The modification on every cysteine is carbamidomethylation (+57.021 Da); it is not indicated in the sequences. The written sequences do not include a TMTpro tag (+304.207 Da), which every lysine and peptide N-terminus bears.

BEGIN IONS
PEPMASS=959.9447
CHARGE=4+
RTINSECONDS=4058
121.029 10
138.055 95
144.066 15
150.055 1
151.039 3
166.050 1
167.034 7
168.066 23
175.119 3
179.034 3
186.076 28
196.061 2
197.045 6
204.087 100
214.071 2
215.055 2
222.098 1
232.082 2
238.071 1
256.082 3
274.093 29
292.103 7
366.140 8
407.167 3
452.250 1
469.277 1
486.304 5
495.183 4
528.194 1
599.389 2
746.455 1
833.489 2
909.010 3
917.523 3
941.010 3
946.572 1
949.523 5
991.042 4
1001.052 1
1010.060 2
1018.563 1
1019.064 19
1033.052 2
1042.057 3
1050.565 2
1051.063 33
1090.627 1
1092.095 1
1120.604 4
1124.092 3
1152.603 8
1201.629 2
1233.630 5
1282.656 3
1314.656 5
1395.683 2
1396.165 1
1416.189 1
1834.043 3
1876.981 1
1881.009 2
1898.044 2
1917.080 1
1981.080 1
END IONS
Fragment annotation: 175.119 y1 +R, 486.304 y4 +PTL, 599.389 y5 +L, 746.455 y6 +F, 833.489 y7 +S, 946.572 y8 +L, 1090.627 y10 +GS, 452.250 b1 +M(ox), 469.277 y4-NH3, 138.055 ox HexNAc fragment, 144.066 ox HexNAc fragment, 168.066 ox HexNAc-2H2O, 186.076 ox HexNAc-H2O, 204.087 ox HexNAc, 274.093 ox NeuAc-H2O, 292.103 ox NeuAc, 366.140 ox HexHexNAc, 528.194 ox Hex2HexNAc, 949.523 Y0²⁺, 1051.063 Y1²⁺, 1124.092 Y1+Fuc²⁺, 1233.630 Y3²⁺, 1314.656 Y4²⁺, 1395.683 Y5²⁺, 1898.044 Y0
Proposed peptides: {"M(ox)IEN(HexNAc5Hex3Fuc1NeuAc1)GSLSFLPTLR": 0.90}
Calculated monoisotopic mass: 3835.7390 Da | Mass error: +2.8 ppm | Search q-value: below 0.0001 | From protein: Biglycan (BGN, P21810) | Location: 267-280 | Organism: Homo sapiens | Observed mass: 3835.750 Da

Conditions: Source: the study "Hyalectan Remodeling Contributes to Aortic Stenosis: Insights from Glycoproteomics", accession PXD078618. Species sampled: Homo sapiens. Sample conditions: material: aortic valve leaflet; extract: guanidine HCl extract, glycopeptide enriched (HILIC-Z); multiplexed groups: control valve, noncalcified and calcified regions of diseased valve, pooled reference. Proteolysis was carried out with trypsin. How were the spectra acquired? On Orbitrap Ascend, using HCD.